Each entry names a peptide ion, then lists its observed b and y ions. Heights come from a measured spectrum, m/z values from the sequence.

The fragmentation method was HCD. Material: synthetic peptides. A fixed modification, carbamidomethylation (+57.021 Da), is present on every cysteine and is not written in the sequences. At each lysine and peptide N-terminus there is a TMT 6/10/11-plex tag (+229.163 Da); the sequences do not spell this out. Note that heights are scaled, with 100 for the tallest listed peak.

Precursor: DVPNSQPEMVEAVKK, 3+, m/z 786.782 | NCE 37
* mz:444.266 ab:100 [b2]
* mz:345.197 ab:91 [b1]
* mz:870.452 ab:73 [b6]
* mz:744.947 ab:68 [y9^2]
* mz:958.040 ab:47 [y13^2]
* mz:1488.886 ab:37 [y9]
* mz:376.276 ab:34 [y1]
* mz:1032.682 ab:34 [y5]
* mz:452.323 ab:33 [y4^2]
* mz:733.534 ab:28 [y2]
* mz:903.639 ab:28 [y4]
* mz:655.361 ab:26 [b4]
* mz:742.393 ab:25 [b5]
* mz:1131.750 ab:18 [y6]
* mz:631.899 ab:17 [y7^2]
* mz:832.602 ab:17 [y3]
* mz:516.845 ab:13 [y5^2]
* mz:1096.547 ab:12 [b8]
* mz:1262.791 ab:11 [y7]
* mz:566.379 ab:9 [y6^2]
* mz:1227.588 ab:7 [b9]
* mz:367.270 ab:6 [y2^2]
* mz:416.805 ab:6 [y3^2]
* mz:992.035 ab:6 [b14^2]
* mz:909.513 ab:5 [y12^2]
* mz:1007.574 ab:5 [y14^2]
* mz:1391.833 ab:5 [y8]
* mz:1455.699 ab:5 [b11]
* mz:541.318 ab:4 [b3]
* mz:696.420 ab:4 [y8^2]
* mz:808.976 ab:4 [y10^2]
* mz:1326.656 ab:4 [b10]
* mz:1526.736 ab:2 [b12]
* mz:1625.804 ab:2 [b13]

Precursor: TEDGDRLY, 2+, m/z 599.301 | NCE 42
* mz:623.315 ab:100 [y5]
* mz:575.287 ab:84 [b3]
* mz:747.336 ab:73 [b5]
* mz:451.266 ab:58 [y3]
* mz:460.260 ab:49 [b2]
* mz:452.222 ab:44 [b6^2]
* mz:632.309 ab:27 [b4]
* mz:331.218 ab:23 [b1]
* mz:182.081 ab:18 [y1]
* mz:738.342 ab:16 [y6]
* mz:295.165 ab:10 [y2]
* mz:867.384 ab:10 [y7]
* mz:508.764 ab:6 [b7^2]

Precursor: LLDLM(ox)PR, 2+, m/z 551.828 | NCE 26
* mz:571.365 ab:100 [b3]
* mz:532.291 ab:71 [y4]
* mz:831.485 ab:19 [b5]
* mz:343.254 ab:11 [b1]
* mz:760.402 ab:10 [y6]
* mz:684.449 ab:9 [b4]
* mz:272.172 ab:7 [y2]
* mz:647.318 ab:4 [y5]
* mz:175.119 ab:3 [y1]
* mz:456.338 ab:3 [b2]
* mz:928.538 ab:1 [b6]

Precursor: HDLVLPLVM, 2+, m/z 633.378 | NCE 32
* mz:807.493 ab:100 [b5]
* mz:694.409 ab:54 [b4]
* mz:452.776 ab:38 [b6^2]
* mz:1017.629 ab:23 [b7]
* mz:404.250 ab:22 [b5^2]
* mz:347.708 ab:15 [b4^2]
* mz:595.340 ab:14 [b3]
* mz:249.127 ab:13 [y2]
* mz:459.264 ab:9 [y4]
* mz:482.256 ab:8 [b2]
* mz:150.058 ab:6 [y1]
* mz:509.318 ab:3 [b7^2]
* mz:904.545 ab:3 [b6]
* mz:367.229 ab:2 [b1]
* mz:572.348 ab:2 [y5]
* mz:1116.698 ab:2 [b8]

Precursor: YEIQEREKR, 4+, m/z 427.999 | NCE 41
* mz:522.276 ab:100 [b2]
* mz:393.234 ab:75 [b1]
* mz:175.119 ab:48 [y1]
* mz:266.692 ab:31 [y2^2]
* mz:635.360 ab:13 [b3]
* mz:396.573 ab:11 [y7^3]
* mz:331.213 ab:10 [y3^2]
* mz:273.178 ab:7 [y4^3]
* mz:594.357 ab:7 [y7^2]
* mz:658.878 ab:7 [y8^2]
* mz:532.377 ab:5 [y2]
* mz:763.419 ab:5 [b4]
* mz:439.588 ab:4 [y8^3]
* mz:524.785 ab:4 [b6^2]
* mz:537.815 ab:4 [y6^2]

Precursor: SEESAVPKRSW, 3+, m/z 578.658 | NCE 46
* mz:662.319 ab:100 [b4]
* mz:733.357 ab:75 [b5]
* mz:575.287 ab:68 [b3]
* mz:446.245 ab:42 [b2]
* mz:832.425 ab:20 [b6]
* mz:902.541 ab:18 [y5]
* mz:317.202 ab:17 [b1]
* mz:448.230 ab:7 [y3]
* mz:451.774 ab:7 [y5^2]
* mz:205.097 ab:5 [y1]
* mz:292.129 ab:5 [y2]
* mz:580.343 ab:5 [y8^2]
* mz:644.864 ab:5 [y9^2]
* mz:643.871 ab:4 [b8^2]
* mz:1159.678 ab:4 [y8]
* mz:501.308 ab:3 [y6^2]
* mz:536.827 ab:3 [y7^2]
* mz:1001.609 ab:3 [y6]
* mz:709.385 ab:2 [y10^2]
* mz:1072.646 ab:2 [y7]
* mz:1288.721 ab:2 [y9]
* mz:1417.764 ab:1 [y10]

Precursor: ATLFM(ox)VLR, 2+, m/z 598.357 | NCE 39
* mz:175.119 ab:100 [y1]
* mz:662.407 ab:52 [b4]
* mz:515.339 ab:48 [b3]
* mz:301.207 ab:30 [b1]
* mz:402.255 ab:27 [b2]
* mz:809.443 ab:13 [b5]
* mz:387.271 ab:10 [y3]
* mz:288.203 ab:7 [y2]
* mz:908.511 ab:4 [b6]
* mz:1021.595 ab:2 [b7]
* mz:895.507 ab:1 [y7]

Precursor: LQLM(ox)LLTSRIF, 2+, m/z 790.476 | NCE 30
* mz:343.254 ab:100 [b1]
* mz:651.394 ab:100 [b9^2]
* mz:707.936 ab:70 [b10^2]
* mz:471.313 ab:44 [b2]
* mz:584.397 ab:34 [b3]
* mz:1237.697 ab:21 [y10]
* mz:623.351 ab:20 [y5]
* mz:844.516 ab:18 [b5]
* mz:957.600 ab:18 [b6]
* mz:731.432 ab:17 [b4]
* mz:522.303 ab:15 [y4]
* mz:849.519 ab:14 [y7]
* mz:279.170 ab:9 [y2]
* mz:1109.639 ab:9 [y9]
* mz:435.271 ab:8 [y3]
* mz:996.555 ab:7 [y8]
* mz:1058.648 ab:7 [b7]
* mz:166.086 ab:5 [y1]

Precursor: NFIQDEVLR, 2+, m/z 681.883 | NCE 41
* mz:175.119 ab:100 [y1]
* mz:491.282 ab:83 [b2]
* mz:516.314 ab:70 [y4]
* mz:847.451 ab:69 [b5]
* mz:344.213 ab:64 [b1]
* mz:604.366 ab:53 [b3]
* mz:976.494 ab:38 [b6]
* mz:387.271 ab:27 [y3]
* mz:732.424 ab:16 [b4]
* mz:288.203 ab:14 [y2]
* mz:1019.552 ab:12 [y8]
* mz:872.484 ab:11 [y7]
* mz:631.341 ab:10 [y5]
* mz:759.400 ab:10 [y6]
* mz:1075.562 ab:5 [b7]

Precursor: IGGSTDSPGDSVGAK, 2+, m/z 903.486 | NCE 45
* mz:760.404 ab:100 [b6]
* mz:376.276 ab:62 [y1]
* mz:504.334 ab:61 [y3]
* mz:343.254 ab:59 [b1]
* mz:400.276 ab:34 [b2]
* mz:457.297 ab:30 [b3]
* mz:690.435 ab:29 [y5]
* mz:544.329 ab:24 [b4]
* mz:447.313 ab:23 [y2]
* mz:847.436 ab:19 [b7]
* mz:1116.537 ab:13 [b10]
* mz:603.403 ab:12 [y4]
* mz:959.536 ab:12 [y8]
* mz:645.377 ab:11 [b5]
* mz:805.462 ab:5 [y6]
* mz:862.483 ab:4 [y7]
* mz:1046.568 ab:4 [y9]
* mz:1203.569 ab:3 [b11]
* mz:1001.510 ab:2 [b9]

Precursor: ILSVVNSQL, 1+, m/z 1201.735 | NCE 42
* mz:543.370 ab:100 [b3]
* mz:343.254 ab:95 [b1]
* mz:456.338 ab:72 [b2]
* mz:642.439 ab:19 [b4]
* mz:741.507 ab:7 [b5]
* mz:855.550 ab:3 [b6]

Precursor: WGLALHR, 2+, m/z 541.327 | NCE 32
* mz:175.119 ab:100 [y1]
* mz:770.476 ab:38 [b5]
* mz:657.392 ab:27 [b4]
* mz:666.405 ab:18 [y6]
* mz:907.535 ab:18 [b6]
* mz:416.250 ab:12 [b1]
* mz:586.355 ab:11 [b3]
* mz:454.271 ab:10 [b6^2]
* mz:496.299 ab:7 [y4]
* mz:312.178 ab:6 [y2]
* mz:473.271 ab:4 [b2]
* mz:425.262 ab:2 [y3]
* mz:609.383 ab:2 [y5]

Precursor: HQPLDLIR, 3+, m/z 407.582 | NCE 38
* mz:367.229 ab:100 [b1]
* mz:516.314 ab:56 [y4]
* mz:401.287 ab:52 [y3]
* mz:495.288 ab:48 [b2]
* mz:175.119 ab:43 [y1]
* mz:248.147 ab:34 [b2^2]
* mz:629.398 ab:30 [y5]
* mz:726.451 ab:23 [y6]
* mz:184.118 ab:22 [b1^2]
* mz:288.203 ab:11 [y2]
* mz:363.729 ab:3 [y6^2]
* mz:296.674 ab:2 [b3^2]
* mz:410.729 ab:2 [b5^2]